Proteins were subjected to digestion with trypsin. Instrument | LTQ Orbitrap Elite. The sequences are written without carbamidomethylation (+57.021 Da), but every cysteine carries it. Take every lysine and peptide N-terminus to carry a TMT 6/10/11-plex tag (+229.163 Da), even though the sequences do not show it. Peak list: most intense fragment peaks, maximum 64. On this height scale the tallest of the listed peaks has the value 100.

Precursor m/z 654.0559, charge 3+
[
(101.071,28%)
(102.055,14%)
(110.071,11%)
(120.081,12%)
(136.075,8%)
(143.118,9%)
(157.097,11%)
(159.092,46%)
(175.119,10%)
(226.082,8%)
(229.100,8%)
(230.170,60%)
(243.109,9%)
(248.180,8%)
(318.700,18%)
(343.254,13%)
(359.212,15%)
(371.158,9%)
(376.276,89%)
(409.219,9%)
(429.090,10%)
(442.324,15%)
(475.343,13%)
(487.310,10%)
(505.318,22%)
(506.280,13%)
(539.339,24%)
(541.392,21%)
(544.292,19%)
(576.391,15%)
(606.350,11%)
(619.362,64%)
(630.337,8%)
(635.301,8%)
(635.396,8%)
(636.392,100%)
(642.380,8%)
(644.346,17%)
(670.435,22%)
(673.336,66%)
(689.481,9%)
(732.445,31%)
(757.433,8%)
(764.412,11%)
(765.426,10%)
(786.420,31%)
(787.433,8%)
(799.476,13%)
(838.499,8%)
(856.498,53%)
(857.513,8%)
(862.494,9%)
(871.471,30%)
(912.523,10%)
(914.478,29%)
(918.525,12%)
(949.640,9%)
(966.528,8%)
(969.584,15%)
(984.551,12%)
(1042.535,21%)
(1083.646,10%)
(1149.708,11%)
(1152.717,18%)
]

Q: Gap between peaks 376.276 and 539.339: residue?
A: Peak-to-peak difference 163.063; matches tyrosine (Y), residue mass 163.063.

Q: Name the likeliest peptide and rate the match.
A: LVVEEGLNQLPYK (confidence 0.99)

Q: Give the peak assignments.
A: Imm-Q (101.07); Imm-E (102.06); Imm-Y (136.08); tag ion (230.17); int NQ (243.11); y3++ (318.70); b1+ (343.25); y1+ (376.28); b2+ (442.32); y2+ (539.34); b3+ (541.39); y3-NH3+ (619.36); y3+ (636.39); b4+ (670.44); y4-NH3+ (732.45); b5+ (799.48); b6+ (856.50); b7+ (969.58)

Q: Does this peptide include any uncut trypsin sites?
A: Missed sites: 0.

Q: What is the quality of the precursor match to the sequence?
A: The expected m/z is 654.0555, making the error +0.6 ppm.